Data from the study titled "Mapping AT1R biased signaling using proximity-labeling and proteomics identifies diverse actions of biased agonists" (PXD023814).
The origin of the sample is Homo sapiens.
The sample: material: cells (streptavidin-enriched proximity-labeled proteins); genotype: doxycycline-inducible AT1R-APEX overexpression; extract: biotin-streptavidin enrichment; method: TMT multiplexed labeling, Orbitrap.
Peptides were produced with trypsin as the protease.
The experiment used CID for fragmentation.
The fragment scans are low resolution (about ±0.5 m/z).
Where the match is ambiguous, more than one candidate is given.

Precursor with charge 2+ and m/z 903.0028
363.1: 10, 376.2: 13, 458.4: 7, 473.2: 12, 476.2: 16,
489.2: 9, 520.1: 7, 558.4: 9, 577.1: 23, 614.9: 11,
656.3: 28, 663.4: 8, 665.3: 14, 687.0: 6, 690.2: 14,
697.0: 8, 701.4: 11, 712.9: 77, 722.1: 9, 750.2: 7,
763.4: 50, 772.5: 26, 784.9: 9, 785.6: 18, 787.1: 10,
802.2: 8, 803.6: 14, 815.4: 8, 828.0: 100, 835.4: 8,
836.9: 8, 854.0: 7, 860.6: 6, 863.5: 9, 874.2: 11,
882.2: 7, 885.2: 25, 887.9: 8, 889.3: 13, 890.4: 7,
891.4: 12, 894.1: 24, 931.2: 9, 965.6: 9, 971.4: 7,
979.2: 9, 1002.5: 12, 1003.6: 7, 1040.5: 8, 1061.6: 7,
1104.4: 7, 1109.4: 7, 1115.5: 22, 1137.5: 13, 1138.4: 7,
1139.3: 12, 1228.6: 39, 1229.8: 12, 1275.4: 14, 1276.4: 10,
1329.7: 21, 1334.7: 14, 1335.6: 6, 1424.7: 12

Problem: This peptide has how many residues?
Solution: 14 residues.

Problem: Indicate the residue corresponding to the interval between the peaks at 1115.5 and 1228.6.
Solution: It works out to 113.1, which fits leucine or isoleucine (L/I) (residue mass 113.1).

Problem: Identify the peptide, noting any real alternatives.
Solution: [+229.1629]-NLMITEALLTLTEN [99%]

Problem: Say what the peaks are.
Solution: 1228.6 (b9+), 894.1 (precursor-H2O++), 577.1 (y5+), 1115.5 (b8+), 1329.7 (b10+), 785.6 (b5-NH3+ or y7-H2O+), 476.2 (y4+), 803.6 (y7+), 690.2 (y6+), 1424.7 (b11-H2O+), 1229.8 (b9+ 13C), 1002.5 (b7+), 874.2 (y8+), 701.4 (b4+), 363.1 (y3+), 931.2 (b6+), 802.2 (b5+), 1104.4 (y10+)

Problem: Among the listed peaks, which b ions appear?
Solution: b4, b5, b6, b7, b8, b9 and b10.

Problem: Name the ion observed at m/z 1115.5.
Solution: m/z 1115.5, ion b8+, the first 8 residues (NLMITEAL), charge 1+.